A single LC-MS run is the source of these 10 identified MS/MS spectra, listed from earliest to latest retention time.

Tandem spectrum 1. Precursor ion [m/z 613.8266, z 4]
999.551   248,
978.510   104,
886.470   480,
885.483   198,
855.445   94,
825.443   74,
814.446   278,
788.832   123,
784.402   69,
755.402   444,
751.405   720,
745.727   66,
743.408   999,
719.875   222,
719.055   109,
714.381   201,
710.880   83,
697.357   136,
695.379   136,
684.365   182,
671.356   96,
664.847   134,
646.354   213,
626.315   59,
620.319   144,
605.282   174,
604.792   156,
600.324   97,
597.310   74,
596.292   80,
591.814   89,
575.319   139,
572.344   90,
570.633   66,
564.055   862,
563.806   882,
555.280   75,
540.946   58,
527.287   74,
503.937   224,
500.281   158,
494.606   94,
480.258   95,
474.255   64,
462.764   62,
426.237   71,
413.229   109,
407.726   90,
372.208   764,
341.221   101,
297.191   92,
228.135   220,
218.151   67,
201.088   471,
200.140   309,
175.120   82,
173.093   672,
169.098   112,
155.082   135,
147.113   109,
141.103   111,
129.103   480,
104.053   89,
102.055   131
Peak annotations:
- y1+ +K, 147.113
- y2+ +A, 218.151
- y6+, 575.319
- y7+ +A, 646.354
- y8+ +P, 743.408
- y8++, 372.208
- y9+ +A, 814.446
- y9++, 407.726
- y10+ +A, 885.483
- y13++ +ADK, 600.324
- y14++ +E, 664.847
- y15++ +V, 714.381
- y20++, 978.510
- y21+++ +K, 695.379
- y22+++ +A, 719.055
- y23+++ +P, 751.405
- y23++++, 563.806
- b2+ +AE, 201.088
- b6+, 626.315
- b15++, 784.402
- b17++ +AA, 855.445
- b17+++, 570.633
- y1-H2O+, 129.103
- y2-H2O+, 200.140
- y13-NH3++, 591.814
- a2+, 173.093
- internal PA-CO, 141.103
- internal PA, 169.098
- internal PAK, 297.191
- internal EPAK, 426.237
- internal PAKEE, 555.280
- E immonium, 102.055
- y23++++ iso1, 564.055
Peptide: AEPAKEEAAKVEADKAAPAANATAK
Probability: 0.98
Monoisotopic mass: 2451.2605 Da
Bond coverage: 15 of 24
Protein: Lipoprotein, putative (DVU_1537, Q72BU7)

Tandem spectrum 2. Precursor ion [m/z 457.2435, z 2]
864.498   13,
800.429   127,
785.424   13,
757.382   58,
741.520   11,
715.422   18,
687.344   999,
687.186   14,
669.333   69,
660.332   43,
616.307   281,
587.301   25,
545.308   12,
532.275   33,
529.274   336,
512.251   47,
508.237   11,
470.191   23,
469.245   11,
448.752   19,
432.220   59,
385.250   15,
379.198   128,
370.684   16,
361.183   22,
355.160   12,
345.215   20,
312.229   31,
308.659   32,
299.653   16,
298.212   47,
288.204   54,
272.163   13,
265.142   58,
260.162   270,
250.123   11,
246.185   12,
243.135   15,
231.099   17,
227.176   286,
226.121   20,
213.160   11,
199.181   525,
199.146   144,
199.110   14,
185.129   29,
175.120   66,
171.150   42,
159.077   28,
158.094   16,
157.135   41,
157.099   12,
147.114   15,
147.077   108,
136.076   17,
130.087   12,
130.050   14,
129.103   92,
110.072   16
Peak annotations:
- y1+ +R, 175.120
- y2+ +L, 288.204
- y4+ +ED, 532.275
- y5+ +Q, 660.332
- y6+ +P, 757.382
- y6++, 379.198
- b2+ +GV, 157.099
- y1-NH3+, 158.094
- y6-NH3++, 370.684
- a2+, 129.103
Peptide: GVPQEDLR
Probability: 0.90
Monoisotopic mass: 912.4665 Da
Bond coverage: 5 of 7
Protein: DNA gyrase subunit B (gyrB, Q72G57)
Probable second peptide in the scan: LLASPAGER, 2+, precursor 457.26. Ions: b2+ 227.176, b3+ 298.212, y3+ 361.183, y4+ 432.220, y5+ 529.274, y6+ 616.307, y7+ 687.344, y8+ 800.429

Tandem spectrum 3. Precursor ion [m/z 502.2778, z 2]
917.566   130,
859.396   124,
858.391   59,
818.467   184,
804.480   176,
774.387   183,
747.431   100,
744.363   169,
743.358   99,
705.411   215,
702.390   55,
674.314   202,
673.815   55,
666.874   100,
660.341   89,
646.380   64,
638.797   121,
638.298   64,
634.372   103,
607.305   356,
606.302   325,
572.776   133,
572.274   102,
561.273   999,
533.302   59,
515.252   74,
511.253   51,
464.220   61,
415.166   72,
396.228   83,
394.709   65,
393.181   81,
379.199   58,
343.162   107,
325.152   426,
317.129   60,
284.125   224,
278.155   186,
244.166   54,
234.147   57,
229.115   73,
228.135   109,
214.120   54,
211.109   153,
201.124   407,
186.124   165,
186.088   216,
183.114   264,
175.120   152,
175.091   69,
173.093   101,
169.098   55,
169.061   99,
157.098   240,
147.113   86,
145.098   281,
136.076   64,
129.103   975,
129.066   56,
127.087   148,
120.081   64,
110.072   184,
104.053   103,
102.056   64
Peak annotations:
- y1+ +K, 147.113
- y2+ +S, 234.147
- y5+ +DAI, 533.302
- y6+ +L, 646.380
- y7+ +T, 747.431
- y8+ +A, 818.467
- b2+ +GQ, 186.088
- y1-H2O+, 129.103
- b2-NH3+, 169.061
Peptide: GQATLDAISK
Probability: 0.90
Monoisotopic mass: 1002.5346 Da
Bond coverage: 6 of 9
Protein: OmpA family protein (DVU_1422, Q72C62)
Probable second peptide in the scan: EVNVPADMK, 2+, precursor 501.75. Ions: y2+ 278.155, b3+ 343.162, y3+ 393.181, y4+ 464.220, y5+ 561.273, y6+ 660.341, y7+ 774.387

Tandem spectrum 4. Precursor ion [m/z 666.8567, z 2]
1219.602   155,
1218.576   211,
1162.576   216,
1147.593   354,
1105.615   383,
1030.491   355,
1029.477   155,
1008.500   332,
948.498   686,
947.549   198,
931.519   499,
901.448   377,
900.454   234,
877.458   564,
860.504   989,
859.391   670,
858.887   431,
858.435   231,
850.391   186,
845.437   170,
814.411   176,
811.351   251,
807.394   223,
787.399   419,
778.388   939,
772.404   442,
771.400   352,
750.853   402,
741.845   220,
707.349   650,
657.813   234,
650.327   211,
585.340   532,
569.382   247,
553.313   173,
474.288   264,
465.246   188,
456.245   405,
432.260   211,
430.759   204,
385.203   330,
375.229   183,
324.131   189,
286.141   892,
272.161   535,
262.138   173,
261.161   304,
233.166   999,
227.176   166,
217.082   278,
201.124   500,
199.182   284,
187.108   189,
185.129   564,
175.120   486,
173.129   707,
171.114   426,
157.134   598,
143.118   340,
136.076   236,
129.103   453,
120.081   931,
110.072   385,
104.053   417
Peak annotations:
- y4+, 465.246
- y6+ +GQ, 650.327
- y7+ +G, 707.349
- y8+ +A, 778.388
- y9+ +V, 877.458
- y10+ +A, 948.498
- y12+ +DV, 1162.576
- b2+ +AV, 171.114
- b3+ +D, 286.141
- b5+ +VA, 456.245
- y1-H2O+, 129.103
- y2-NH3+, 187.108
- a2+, 143.118
- F immonium, 120.081
Peptide: AVDVAVAGGQFNGK
Probability: 0.99
Monoisotopic mass: 1331.6834 Da
Bond coverage: 8 of 13
Protein: Acetyl-CoA decarbonylase/synthase complex subunit gamma (cdh, Q6LYL1)

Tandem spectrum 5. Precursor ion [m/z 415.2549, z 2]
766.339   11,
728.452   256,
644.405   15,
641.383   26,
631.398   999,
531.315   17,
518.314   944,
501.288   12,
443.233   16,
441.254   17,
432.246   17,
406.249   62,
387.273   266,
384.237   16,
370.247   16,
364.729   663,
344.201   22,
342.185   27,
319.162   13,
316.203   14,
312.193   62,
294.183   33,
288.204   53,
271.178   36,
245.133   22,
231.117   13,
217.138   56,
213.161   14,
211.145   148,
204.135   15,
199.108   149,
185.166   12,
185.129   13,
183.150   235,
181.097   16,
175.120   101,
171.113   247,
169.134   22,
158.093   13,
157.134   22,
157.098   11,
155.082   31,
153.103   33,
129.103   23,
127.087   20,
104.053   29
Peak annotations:
- y1+ +R, 175.120
- y2+ +I, 288.204
- y3+ +V, 387.273
- y4+ +M, 518.314
- y5+ +L, 631.398
- y5++, 316.203
- y6+ +P, 728.452
- y6++, 364.729
- b2+ +TP, 199.108
- b3+ +L, 312.193
- b4+ +M, 443.233
- y1-NH3+, 158.093
- y2-NH3+, 271.178
- y3-NH3+, 370.247
- y4-NH3+, 501.288
- b2-H2O+, 181.097
- b3-H2O+, 294.183
- a2+, 171.113
- prec-H2O++, 406.249
- internal PL-CO, 183.150
- internal VI-CO, 185.166
- internal PL, 211.145
- internal VI, 213.161
- internal LM-CO, 217.138
- internal MV, 231.117
- internal LM, 245.133
- internal PLM, 342.185
- internal LMV, 344.201
- internal PLMV, 441.254
- M immonium, 104.053
Peptide: TPLMVIR
Probability: 0.99
Monoisotopic mass: 828.4891 Da
Bond coverage: 6 of 6
Protein: Biotin attachment protein (DVU_2224, Q729X3)
Probable second peptide in the scan: LAIVLDGK, 2+, precursor 414.77. Ions: b2+ 185.129, y2+ 204.135, y3+ 319.162, y4+ 432.246, y5+ 531.315, y6+ 644.405

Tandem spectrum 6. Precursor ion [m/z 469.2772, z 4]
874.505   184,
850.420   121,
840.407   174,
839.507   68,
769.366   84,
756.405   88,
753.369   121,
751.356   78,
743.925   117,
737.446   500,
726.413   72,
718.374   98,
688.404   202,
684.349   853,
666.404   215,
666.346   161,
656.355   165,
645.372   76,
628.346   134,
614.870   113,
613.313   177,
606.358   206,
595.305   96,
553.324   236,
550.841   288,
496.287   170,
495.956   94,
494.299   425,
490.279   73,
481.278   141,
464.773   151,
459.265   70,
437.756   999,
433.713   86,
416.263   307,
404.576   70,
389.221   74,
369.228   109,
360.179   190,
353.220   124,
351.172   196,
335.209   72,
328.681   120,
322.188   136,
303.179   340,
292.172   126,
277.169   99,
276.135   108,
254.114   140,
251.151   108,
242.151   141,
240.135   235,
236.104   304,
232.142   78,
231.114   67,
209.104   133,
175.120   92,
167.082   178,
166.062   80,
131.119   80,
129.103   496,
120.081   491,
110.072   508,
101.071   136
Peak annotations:
- y1+ +R, 175.120
- y2+ +G, 232.142
- y3+ +A, 303.179
- y4+ +L, 416.263
- y5+ +H, 553.324
- y5++, 277.169
- y6+ +L, 666.404
- y7+ +A, 737.446
- y7++, 369.228
- y8+ +H, 874.505
- y8++, 437.756
- y8+++, 292.172
- y9++ +I, 494.299
- y10++ +I, 550.841
- y11++ +Q, 614.870
- y12++ +F, 688.404
- y11-NH3++, 606.358
- y13-NH3++, 743.925
- b2-H2O+, 240.135
- b3-H2O+, 353.220
- b4-H2O+, 481.278
- b5-H2O+, 628.346
- b6-H2O+, 756.405
- prec-H2O++++, 464.773
- internal HA, 209.104
- internal LQ, 242.151
- internal IH, 251.151
- internal QF, 276.135
- internal IHA, 322.188
- internal LQF, 389.221
- Q immonium, 101.071
- H immonium, 110.072
- F immonium, 120.081
Peptide: EKLQFQIIHALHLAGR
Probability: 0.99
Monoisotopic mass: 1873.0686 Da
Bond coverage: 12 of 15
Protein: Hydrogenase, iron-sulfur cluster-binding subunit, putative (DVU_2401, Q729F0)

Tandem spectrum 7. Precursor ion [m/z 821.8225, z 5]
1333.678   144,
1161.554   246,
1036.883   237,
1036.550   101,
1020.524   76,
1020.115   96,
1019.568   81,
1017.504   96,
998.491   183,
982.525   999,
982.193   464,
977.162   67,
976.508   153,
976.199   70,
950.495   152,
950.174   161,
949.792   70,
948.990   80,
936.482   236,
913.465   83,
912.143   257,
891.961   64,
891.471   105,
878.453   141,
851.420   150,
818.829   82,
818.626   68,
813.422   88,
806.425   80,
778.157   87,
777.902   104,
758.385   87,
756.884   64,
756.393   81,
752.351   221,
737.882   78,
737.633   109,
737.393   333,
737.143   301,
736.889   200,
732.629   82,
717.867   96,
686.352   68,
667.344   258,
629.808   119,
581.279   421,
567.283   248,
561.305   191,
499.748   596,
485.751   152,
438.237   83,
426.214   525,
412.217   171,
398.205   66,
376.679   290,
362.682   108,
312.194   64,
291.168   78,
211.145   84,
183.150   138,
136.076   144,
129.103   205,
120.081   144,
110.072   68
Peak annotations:
- y3+ +SGK, 291.168
- y4+ +F, 438.237
- y5+ +E, 567.283
- y10+, 936.482
- y12++ +GK, 561.305
- y14+ +PD, 1333.678
- y14++, 667.344
- y15++ +T, 717.867
- y18++ +SFL, 891.471
- y20++ +HD, 1017.504
- y26+++, 878.453
- b7+, 752.351
- b7++, 376.679
- b8+ +V, 851.420
- b8++, 426.214
- b9+ +F, 998.491
- b9++, 499.748
- b10+ +Y, 1161.554
- b10++, 581.279
- b11++ +P, 629.808
- b12++ +L, 686.352
- y1-H2O+, 129.103
- internal PL-CO, 183.150
- internal PL, 211.145
- internal PLT, 312.194
- internal PDGK, 398.205
- H immonium, 110.072
- F immonium, 120.081
- Y immonium, 136.076
Peptide: GATHFTHVFYPLTGLTAEKHDSFLTPDGKGGALAEFSGK
Probability: 0.90
Monoisotopic mass: 4104.0381 Da
Bond coverage: 16 of 38
Protein: Glutamine synthetase, type III (glnN, Q72CM5)

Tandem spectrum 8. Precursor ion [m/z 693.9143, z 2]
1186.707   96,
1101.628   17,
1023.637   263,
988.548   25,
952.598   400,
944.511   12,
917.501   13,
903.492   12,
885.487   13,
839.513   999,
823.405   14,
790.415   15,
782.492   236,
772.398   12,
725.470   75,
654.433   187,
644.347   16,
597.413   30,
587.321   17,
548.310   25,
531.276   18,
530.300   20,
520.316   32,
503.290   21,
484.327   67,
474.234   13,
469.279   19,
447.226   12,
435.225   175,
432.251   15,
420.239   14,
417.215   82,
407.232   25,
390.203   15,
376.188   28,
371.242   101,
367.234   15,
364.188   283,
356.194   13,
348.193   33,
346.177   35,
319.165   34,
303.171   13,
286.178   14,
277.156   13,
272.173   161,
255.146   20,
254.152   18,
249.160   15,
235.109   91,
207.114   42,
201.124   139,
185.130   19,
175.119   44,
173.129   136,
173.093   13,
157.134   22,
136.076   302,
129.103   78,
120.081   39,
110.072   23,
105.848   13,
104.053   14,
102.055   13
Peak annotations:
- y1+ +R, 175.119
- y2+ +P, 272.173
- y3+ +V, 371.242
- y4+ +I, 484.327
- y5+ +L, 597.413
- y6+ +G, 654.433
- y7+ +A, 725.470
- y8+ +G, 782.492
- y9+ +G, 839.513
- y10+ +L, 952.598
- y11+ +A, 1023.637
- y12+ +Y, 1186.707
- b2+ +SL, 201.124
- b3+ +Y, 364.188
- b4+ +A, 435.225
- b5+ +L, 548.310
- b9+, 790.415
- b10+ +L, 903.492
- y2-NH3+, 255.146
- b3-H2O+, 346.177
- b4-H2O+, 417.215
- b5-H2O+, 530.300
- b6-H2O+, 587.321
- b7-H2O+, 644.347
- b9-H2O+, 772.398
- b10-H2O+, 885.487
- a2+, 173.129
- a4+, 407.232
- a5+, 520.316
- internal AL-CO, 157.134
- internal AL, 185.130
- internal YA-CO, 207.114
- internal YA, 235.109
- internal LY-CO, 249.160
- internal LY, 277.156
- internal LYA, 348.193
- Y immonium, 136.076
Peptide: SLYALGGAGLIVPR
Probability: 0.99
Monoisotopic mass: 1385.8031 Da
Bond coverage: 12 of 13
Protein: RNA methyltransferase, TrmH family, group 3 (DVU_0042, Q72G19)

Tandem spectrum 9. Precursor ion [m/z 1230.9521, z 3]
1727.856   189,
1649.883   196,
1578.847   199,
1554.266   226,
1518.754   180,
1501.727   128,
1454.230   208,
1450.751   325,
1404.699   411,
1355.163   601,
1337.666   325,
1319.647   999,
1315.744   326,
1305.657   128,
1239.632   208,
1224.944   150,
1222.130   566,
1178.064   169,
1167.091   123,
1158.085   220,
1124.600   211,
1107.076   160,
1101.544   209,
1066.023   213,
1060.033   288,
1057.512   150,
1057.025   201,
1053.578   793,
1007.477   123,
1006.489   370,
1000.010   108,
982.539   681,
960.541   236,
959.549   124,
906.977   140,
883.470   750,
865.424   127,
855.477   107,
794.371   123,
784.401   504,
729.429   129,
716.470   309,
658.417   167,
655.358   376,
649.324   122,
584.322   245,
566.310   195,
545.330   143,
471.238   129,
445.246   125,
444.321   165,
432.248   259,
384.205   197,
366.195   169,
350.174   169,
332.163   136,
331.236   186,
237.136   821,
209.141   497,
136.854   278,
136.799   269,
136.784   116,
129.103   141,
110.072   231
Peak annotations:
- y4+, 432.248
- y5+ +I, 545.330
- y6+ +I, 658.417
- y9+ +VSD, 959.549
- y13+, 1305.657
- y21++, 1006.489
- y22++ +T, 1057.025
- y25++ +GGQ, 1178.064
- y28++ +PSV, 1319.647
- y29++ +A, 1355.163
- y30++ +V, 1404.699
- y31++ +V, 1454.230
- y32++ +E, 1518.754
- y33++ +A, 1554.266
- y36++ +FSL, 1727.856
- b2+ +HV, 237.136
- b3+ +F, 384.205
- b4+ +S, 471.238
- b5+ +L, 584.322
- b6+ +A, 655.358
- b7+ +E, 784.401
- b8+ +V, 883.470
- b9+ +V, 982.539
- b10+ +A, 1053.578
- b16+, 1578.847
- b24++, 1158.085
- y1-H2O+, 129.103
- b3-H2O+, 366.195
- b5-H2O+, 566.310
- a2+, 209.141
- a8+, 855.477
- prec-H2O+++, 1224.944
- H immonium, 110.072
Peptide: HVFSLAEVVAPSVGGQTPGHDAASASGSDVSDIIGEVK
Probability: 0.99
Monoisotopic mass: 3689.8173 Da
Bond coverage: 18 of 37
Protein: Zinc finger/thioredoxin putative domain-containing protein (DVU_1589, Q72BP5)
Probable second peptide in the scan: TFTIADYAKLDFDEDSGKIALK, 2+, precursor 1231.13. Ions: y3+ 331.236, b3+ 350.174, y4+ 444.321, b6+ 649.324, y7+ 716.470, y9+ 960.541, b10+ 1124.600, b11+ 1239.632, y12+ 1337.666, y13+ 1450.751, b13+ 1501.727, y15+ 1649.883

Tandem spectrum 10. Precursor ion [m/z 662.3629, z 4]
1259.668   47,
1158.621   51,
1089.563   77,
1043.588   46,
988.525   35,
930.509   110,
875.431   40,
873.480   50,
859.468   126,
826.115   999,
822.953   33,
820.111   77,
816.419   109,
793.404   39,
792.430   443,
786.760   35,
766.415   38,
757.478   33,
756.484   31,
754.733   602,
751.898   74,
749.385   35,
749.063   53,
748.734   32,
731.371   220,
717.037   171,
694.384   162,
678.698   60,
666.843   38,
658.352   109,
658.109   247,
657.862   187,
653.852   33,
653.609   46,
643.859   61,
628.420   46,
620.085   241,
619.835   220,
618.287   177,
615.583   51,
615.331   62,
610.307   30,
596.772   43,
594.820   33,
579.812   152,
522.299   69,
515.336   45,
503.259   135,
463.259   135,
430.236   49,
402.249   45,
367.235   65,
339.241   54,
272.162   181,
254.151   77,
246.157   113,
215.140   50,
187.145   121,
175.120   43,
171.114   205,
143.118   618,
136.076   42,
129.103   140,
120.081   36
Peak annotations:
- y1+ +R, 175.120
- y2+ +A, 246.157
- y4+ +QE, 503.259
- y5+ +D, 618.287
- y6+ +L, 731.371
- y7+ +K, 859.468
- y7++, 430.236
- y8+ +A, 930.509
- y9+ +L, 1043.588
- y9++, 522.299
- y10+ +D, 1158.621
- y10++, 579.812
- y11++ +K, 643.859
- y12++ +T, 694.384
- y12+++, 463.259
- y13++ +D, 751.898
- y14++ +E, 816.419
- y17+++ +RFV, 678.698
- y18+++ +D, 717.037
- y19+++ +L, 754.733
- y20+++ +I, 792.430
- y21+++ +T, 826.115
- y21++++, 619.835
- b2+ +GL, 171.114
- b3+ +T, 272.162
- b11+, 1259.668
- b3-H2O+, 254.151
- b4-H2O+, 367.235
- a2+, 143.118
- prec-H2O++++, 657.862
- prec-NH3++++, 658.109
- internal LT-CO, 187.145
- internal LT, 215.140
- F immonium, 120.081
- y21++++ iso1, 620.085
Peptide: GLTILDRFVEDTKDLAKLDQEAR
Probability: 0.99
Monoisotopic mass: 2645.4024 Da
Bond coverage: 18 of 22
Protein: Translation initiation factor IF-3 (infC, Q728R6)

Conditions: The study's record names Nitratidesulfovibrio vulgaris str. Hildenborough and Methanococcus maripaludis S2. Experimental condition: material: whole cells; medium: CCMA medium, anaerobic, 37 °C; time: stationary phase. Cleaved with trypsin. How were the spectra acquired? On Orbitrap Exploris 480, using HCD.